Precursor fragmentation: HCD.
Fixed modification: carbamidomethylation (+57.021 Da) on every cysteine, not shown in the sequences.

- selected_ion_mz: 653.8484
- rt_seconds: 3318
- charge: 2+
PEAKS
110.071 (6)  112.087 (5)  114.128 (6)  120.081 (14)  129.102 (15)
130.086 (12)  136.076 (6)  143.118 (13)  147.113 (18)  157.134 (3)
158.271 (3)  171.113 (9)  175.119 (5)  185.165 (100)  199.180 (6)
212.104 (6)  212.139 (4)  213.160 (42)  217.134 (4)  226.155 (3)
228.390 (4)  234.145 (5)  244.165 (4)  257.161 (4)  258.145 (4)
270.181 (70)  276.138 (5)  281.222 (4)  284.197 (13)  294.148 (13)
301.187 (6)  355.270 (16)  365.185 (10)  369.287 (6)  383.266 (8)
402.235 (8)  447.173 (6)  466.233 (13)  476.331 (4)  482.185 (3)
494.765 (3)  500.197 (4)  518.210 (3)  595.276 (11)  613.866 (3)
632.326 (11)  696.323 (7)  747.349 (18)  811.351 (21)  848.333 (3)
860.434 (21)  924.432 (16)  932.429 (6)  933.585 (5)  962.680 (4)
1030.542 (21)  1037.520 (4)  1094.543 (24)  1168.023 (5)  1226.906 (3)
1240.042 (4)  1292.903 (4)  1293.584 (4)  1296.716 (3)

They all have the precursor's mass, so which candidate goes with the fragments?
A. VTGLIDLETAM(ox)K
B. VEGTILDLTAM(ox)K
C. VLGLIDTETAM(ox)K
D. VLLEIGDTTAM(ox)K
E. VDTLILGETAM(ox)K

VLGLIDTETAM(ox)K, choice C.

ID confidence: 99%
Assigned peaks: {"a2": 185.165, "b3": 270.181, "b2": 213.160, "y10": 1094.543, "y10-64": 1030.542, "y8-64": 860.434, "y7": 811.351, "y1": 147.113, "y7-64": 747.349, "a4": 355.270, "y8": 924.432, "y1-18": 129.102, "internal LG-28": 143.118, "y4": 466.233, "y2": 294.148, "internal LGL": 284.197, "y1-17": 130.086, "y6-64": 632.326, "y5": 595.276, "y3": 365.185, "internal LG": 171.113, "y4-64": 402.235, "b4": 383.266, "y6": 696.323, "internal DTET": 447.173, "y3-64": 301.187, "y2-18": 276.138, "y9": 1037.520}